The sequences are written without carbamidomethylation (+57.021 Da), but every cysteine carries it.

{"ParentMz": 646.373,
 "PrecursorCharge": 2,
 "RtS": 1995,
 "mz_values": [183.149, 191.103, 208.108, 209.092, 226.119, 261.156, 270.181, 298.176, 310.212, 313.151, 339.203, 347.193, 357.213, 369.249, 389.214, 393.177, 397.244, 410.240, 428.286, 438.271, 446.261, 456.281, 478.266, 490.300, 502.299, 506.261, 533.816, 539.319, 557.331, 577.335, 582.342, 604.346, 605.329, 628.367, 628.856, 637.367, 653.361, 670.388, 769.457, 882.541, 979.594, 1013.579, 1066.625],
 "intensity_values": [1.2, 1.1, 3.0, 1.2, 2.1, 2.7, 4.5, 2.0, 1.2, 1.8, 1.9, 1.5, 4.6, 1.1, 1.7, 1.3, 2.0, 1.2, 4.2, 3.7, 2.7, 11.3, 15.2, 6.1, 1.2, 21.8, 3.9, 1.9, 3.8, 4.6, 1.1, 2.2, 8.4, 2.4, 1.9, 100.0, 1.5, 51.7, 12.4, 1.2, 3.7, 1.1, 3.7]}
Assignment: QPSPIVPALQNK
Estimated confidence: 0.99
Mods: none | Theoretical neutral mass: 1290.7296 Da | Share of listed intensity explained: 78% | Precursor neutral mass: 1290.731 Da | Residues whose order the peaks leave open: P7-A8, N11-K12
Interpreted peaks: y2 at 261.156; y3 at 389.214; y4 at 502.299; y6 at 670.388; y7 at 769.457; y8 at 882.541; y9 at 979.594; y9^2 at 490.300; y10 at 1066.625; y10^2 at 533.816; y11^2 at 582.342; b2 at 226.119; b3 at 313.151; y6-17 at 653.361; b2-18 at 208.108; b2-17 at 209.092; b4-17 at 393.177; b5-17 at 506.261; b6-18 at 604.346; b6-17 at 605.329; b10-18 at 1013.579; parent-18^2 at 637.367; internal SPI at 298.176; internal PIV at 310.212; internal SPIV at 397.244; internal PALQ at 410.240

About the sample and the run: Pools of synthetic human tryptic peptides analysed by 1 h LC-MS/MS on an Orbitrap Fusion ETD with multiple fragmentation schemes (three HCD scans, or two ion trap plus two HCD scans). Experimental condition: run type: standard. Fragmentation | HCD. Sample: chemically synthesised peptides.